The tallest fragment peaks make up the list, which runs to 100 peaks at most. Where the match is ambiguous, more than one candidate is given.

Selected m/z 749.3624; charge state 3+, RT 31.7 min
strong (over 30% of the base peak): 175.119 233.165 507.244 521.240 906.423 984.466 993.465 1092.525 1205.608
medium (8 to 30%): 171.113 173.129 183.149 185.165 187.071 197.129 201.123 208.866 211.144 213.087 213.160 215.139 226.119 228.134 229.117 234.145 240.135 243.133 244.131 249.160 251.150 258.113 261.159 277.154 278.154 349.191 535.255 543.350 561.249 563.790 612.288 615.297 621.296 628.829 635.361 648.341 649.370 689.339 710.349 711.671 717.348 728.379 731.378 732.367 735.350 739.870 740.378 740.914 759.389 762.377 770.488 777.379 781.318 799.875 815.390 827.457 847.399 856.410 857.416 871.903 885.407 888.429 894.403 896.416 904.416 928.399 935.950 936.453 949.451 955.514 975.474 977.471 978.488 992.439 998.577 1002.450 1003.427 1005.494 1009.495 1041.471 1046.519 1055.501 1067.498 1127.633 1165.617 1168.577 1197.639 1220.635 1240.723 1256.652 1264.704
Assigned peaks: 278.154 = y2 +MK, 349.191 = y3 +A, 535.255 = y5 +GE, 648.341 = y6 +L, 777.379 = y7 +E, 906.423 = y8 +E, 1005.494 = y9 +V, 1092.525 = y10 +S, 1205.608 = y11 +I, 871.903 = y16++, 935.950 = y17++ +K, 993.465 = y18++ +D, 711.671 = y19+++ +F, 261.159 = b2 +LF, 732.367 = b6, 847.399 = b7 +D, 904.416 = b8 +G, 1041.471 = b9 +H, 521.240 = b9++, 621.296 = b11++ +IS, 735.350 = b13++ +VE, 799.875 = b14++ +E, 856.410 = b15++ +L, 949.451 = b17++ +GE, 984.466 = y18-H2O++, 244.131 = b4-NH3++, 612.288 = b11-H2O++, 233.165 = a2, 936.453 = y17++ isotope
Call: LFDKNNDGHISVEELGEAMK - 0.99
Formula: C96H152N26O34S; Monoisotopic mass: 2245.0685 Da; Error: -1.4 ppm; Intensity explained: 40%; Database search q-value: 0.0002; Order taken from the database: G16-E17, M19-K20

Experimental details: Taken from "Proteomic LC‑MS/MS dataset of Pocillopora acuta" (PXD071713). Source organism: Pocillopora acuta. The study asks which coral proteins change at the onset of metamorphosis, from swimming planula to the metamorphosis-committed settler (stage 4). Pools of larvae from distinct brooding Pocillopora acuta parent colonies were sampled at both stages to consider maternal carry-over effects. Experimental condition: material: whole larvae (pool of 10); time: stage 4 settler. Enzyme used for proteolysis: trypsin. Peptides were fragmented with HCD and the spectra were recorded on Q Exactive HF.